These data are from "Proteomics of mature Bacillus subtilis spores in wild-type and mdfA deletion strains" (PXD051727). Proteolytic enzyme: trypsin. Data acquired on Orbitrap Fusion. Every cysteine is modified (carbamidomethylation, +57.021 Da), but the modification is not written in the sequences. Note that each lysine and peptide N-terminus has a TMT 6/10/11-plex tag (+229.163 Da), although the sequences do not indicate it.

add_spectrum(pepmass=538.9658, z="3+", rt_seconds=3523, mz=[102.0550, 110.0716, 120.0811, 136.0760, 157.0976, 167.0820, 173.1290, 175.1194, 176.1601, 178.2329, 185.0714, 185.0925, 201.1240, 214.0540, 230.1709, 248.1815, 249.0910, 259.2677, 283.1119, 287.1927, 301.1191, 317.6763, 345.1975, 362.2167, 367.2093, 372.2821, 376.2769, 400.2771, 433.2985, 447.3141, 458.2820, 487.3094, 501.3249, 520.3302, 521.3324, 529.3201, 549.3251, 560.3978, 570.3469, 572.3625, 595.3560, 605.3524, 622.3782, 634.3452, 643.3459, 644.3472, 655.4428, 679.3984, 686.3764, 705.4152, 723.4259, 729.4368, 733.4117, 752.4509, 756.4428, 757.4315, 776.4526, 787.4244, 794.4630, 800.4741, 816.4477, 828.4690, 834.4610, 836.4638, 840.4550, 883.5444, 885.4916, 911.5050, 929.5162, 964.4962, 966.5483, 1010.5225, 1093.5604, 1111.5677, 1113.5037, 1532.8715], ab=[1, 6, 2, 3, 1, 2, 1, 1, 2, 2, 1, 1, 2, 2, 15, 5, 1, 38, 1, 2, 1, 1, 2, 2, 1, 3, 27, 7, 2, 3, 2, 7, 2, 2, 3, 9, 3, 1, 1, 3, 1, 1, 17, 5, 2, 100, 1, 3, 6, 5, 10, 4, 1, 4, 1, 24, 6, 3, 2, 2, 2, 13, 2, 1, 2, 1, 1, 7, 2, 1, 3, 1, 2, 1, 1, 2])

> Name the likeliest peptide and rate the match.
GIEDIATM[Oxidation]YK
Estimated confidence: 99%

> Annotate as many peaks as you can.
m/z 376.2769: y1+
m/z 686.3764: y3+
m/z 787.4244: y4+
m/z 287.1927: b1+
m/z 400.2771: b2+
m/z 529.3201: b3+
m/z 644.3472: b4+
m/z 757.4315: b5+
m/z 828.4690: b6+
m/z 929.5162: b7+
m/z 521.3324: y2-H2O+
m/z 622.3782: y3-CH4SO+
m/z 723.4259: y4-CH4SO+
m/z 794.4630: y5-CH4SO+
m/z 840.4550: y5-H2O+
m/z 911.5050: b7-H2O+
m/z 372.2821: a2+
m/z 501.3249: a3+
m/z 729.4368: a5+
m/z 800.4741: a6+
m/z 249.0910: int TM[Oxidation]
m/z 102.0550: imm E
m/z 136.0760: imm Y
m/z 230.1709: cleaved tag

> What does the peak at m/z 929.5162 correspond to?
The peak at m/z 929.5162 belongs to b7+, i.e. the first 7 residues (GIEDIAT), charge 1+.

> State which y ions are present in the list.
y1, y3 and y4.

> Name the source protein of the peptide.
Catabolite control protein A (ccpA, P25144), residues 82 to 91.

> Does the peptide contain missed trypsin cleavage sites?
Zero missed sites.